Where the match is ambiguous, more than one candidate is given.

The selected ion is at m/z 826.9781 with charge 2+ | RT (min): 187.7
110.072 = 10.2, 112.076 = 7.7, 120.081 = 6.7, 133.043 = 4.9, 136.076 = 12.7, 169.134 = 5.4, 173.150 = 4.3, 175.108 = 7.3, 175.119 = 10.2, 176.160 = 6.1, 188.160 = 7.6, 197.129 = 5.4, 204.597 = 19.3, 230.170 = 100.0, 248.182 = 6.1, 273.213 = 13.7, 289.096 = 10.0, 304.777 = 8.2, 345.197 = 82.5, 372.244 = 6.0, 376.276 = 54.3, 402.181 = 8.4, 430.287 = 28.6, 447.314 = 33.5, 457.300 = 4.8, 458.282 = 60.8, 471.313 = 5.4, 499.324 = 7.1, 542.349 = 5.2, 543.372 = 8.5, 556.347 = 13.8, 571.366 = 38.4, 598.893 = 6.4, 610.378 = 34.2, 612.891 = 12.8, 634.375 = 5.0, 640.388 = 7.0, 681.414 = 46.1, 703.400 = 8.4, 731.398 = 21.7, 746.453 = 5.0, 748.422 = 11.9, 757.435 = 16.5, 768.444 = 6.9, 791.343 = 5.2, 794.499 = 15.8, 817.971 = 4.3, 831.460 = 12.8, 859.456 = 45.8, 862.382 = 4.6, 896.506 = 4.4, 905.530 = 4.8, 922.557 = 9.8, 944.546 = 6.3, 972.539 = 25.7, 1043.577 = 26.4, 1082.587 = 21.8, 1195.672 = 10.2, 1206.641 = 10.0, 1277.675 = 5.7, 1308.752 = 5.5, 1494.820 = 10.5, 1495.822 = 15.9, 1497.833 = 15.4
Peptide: (tmt)-DIIC(cam)QIAYAK(tmt)
Confidence: 99%
Could also be: none
Modifications: a TMT 6/10/11-plex tag on the N-terminus, carbamidomethylation on C4 and a TMT 6/10/11-plex tag on K10 | Elemental formula: C69[13C]8H127N15[15N]2O20S | Precursor error: +2.6 ppm | Explained intensity: 72% | Backbone bonds with an ion: 9 of 9 | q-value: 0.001 | Protein: Ribosomal protein 5 large subunit (Q2N1B3) | Observed mass: 1651.942 Da | Order not shown by the fragments: none
Peak identities: 133.043 is imm(C(cam)) | 136.076 is imm(Y) | 230.170 is intact tag | 289.096 is internal-C(cam)Q | 345.197 is b1 | 376.276 is y1 | 402.181 is internal-IC(cam)Q | 430.287 is a2 | 447.314 is y2 | 458.282 is b2 | 543.372 is a3 | 571.366 is b3 | 610.378 is y3 | 681.414 is y4 | 703.400 is a4 | 731.398 is b4 | 794.499 is y5 | 817.971 is precursor-H2O 2+ | 831.460 is a5 | 859.456 is b5 | 905.530 is y6-NH3 | 922.557 is y6 | 944.546 is a6 | 972.539 is b6 | 1043.577 is b7 | 1082.587 is y7 | 1195.672 is y8 | 1206.641 is b8 | 1277.675 is b9 | 1308.752 is y9

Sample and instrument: The specimen is from Platynereis dumerilii. Sample conditions: material: head; time: immature; mixed in run: new moon and free-running full moon, immature heads. Digested with trypsin. How were the spectra acquired? On Q Exactive, using HCD.